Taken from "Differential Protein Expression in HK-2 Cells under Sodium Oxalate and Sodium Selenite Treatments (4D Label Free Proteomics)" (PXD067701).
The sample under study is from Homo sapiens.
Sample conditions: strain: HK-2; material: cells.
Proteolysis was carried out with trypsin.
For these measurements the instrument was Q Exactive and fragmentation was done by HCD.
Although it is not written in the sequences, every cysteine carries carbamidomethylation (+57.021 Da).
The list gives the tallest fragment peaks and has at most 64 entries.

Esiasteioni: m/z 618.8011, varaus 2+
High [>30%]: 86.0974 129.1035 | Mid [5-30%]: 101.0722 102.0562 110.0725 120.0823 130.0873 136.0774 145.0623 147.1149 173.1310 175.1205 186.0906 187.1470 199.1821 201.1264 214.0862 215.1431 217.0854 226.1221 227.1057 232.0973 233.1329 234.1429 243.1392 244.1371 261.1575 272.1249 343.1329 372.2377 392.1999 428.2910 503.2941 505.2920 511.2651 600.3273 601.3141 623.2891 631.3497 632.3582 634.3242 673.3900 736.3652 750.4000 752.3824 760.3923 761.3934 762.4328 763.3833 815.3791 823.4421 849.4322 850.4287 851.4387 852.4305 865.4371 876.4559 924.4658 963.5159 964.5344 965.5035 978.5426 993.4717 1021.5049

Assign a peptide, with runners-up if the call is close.
SGSELEELMNK
Reliability: 99%

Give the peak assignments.
  86.0974 immonium L/I
  102.0562 immonium E
  129.1035 y1-H2O
  130.0873 y1-NH3
  145.0623 b2
  147.1149 y1
  214.0862 b3-H2O
  232.0973 b3
  261.1575 y2
  343.1329 b4-H2O
  392.1999 y3
  505.2920 y4
  634.3242 y5
  763.3833 y6
  876.4559 y7